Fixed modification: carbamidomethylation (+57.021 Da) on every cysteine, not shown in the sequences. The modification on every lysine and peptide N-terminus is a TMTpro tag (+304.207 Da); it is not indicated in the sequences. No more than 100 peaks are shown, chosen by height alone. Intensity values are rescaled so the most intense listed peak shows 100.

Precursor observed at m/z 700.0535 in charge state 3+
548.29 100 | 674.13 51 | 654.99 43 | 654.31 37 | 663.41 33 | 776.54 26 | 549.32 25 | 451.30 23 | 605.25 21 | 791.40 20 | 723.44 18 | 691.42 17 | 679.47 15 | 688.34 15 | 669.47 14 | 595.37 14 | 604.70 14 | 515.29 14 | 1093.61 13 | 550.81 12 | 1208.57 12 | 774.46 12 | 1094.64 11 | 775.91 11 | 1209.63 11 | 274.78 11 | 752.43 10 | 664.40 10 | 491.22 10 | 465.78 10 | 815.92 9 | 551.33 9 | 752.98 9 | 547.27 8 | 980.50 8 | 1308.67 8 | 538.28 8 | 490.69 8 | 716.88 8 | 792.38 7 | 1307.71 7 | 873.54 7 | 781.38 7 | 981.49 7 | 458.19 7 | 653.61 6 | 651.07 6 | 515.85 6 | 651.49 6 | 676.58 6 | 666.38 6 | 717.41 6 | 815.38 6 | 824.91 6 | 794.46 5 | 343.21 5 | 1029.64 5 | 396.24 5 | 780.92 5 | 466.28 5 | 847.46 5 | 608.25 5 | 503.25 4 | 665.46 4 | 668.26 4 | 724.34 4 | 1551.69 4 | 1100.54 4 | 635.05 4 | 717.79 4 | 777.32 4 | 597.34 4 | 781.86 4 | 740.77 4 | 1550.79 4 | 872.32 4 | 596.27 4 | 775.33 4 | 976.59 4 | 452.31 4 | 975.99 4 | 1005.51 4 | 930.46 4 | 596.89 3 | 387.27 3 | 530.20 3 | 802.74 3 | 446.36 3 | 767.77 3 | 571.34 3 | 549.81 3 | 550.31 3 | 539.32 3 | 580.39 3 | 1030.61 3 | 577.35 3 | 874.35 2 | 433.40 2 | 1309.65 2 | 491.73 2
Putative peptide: QFVDWLDVQDPK
Confidence in the match: 0.99
Chemical formula: C85[13C]14H150N18[15N]4O27 | Monoisotopic mass: 2097.1392 Da | From protein: Putative secreted protein (KY5_4588, A0A291QDM0) | Protein positions: 362-373
Assigned peaks: 451.30 is y(1) | 548.29 is y(2) | 274.78 is y(2)(2+) | 663.41 is y(3) | 791.40 is y(4) | 396.24 is y(4)(2+) | 1005.51 is y(6) | 503.25 is y(6)(2+) | 580.39 is b(2) | 679.47 is b(3) | 794.46 is b(4) | 980.50 is b(5) | 1093.61 is b(6) | 547.27 is b(6)(2+) | 1208.57 is b(7) | 605.25 is b(7)(2+) | 1307.71 is b(8) | 654.31 is b(8)(2+) | 1550.79 is b(10) | 775.91 is b(10)(2+) | 774.46 is y(4)-NH3 | 550.81 is y(7)-H2O(2+) | 538.28 is b(6)-H2O(2+) | 651.49 is a(3) | 815.92 is b(11)-H2O(2+) or b(11)-NH3(2+) | 452.31 is y(1) 13C | 549.32 is y(2) 13C | 664.40 is y(3) 13C | 775.33 is y(4)-NH3 13C | 792.38 is y(4) 13C | 1209.63 is b(7) 13C | 1551.69 is b(10) 13C

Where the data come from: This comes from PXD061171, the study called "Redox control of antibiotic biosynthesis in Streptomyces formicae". The sample is from Streptomyces formicae. Enzymatic digestion was performed using trypsin. Mass spectrometer: Orbitrap Eclipse. Fragmentation method: CID. The fragment scans are low resolution (about ±0.5 m/z).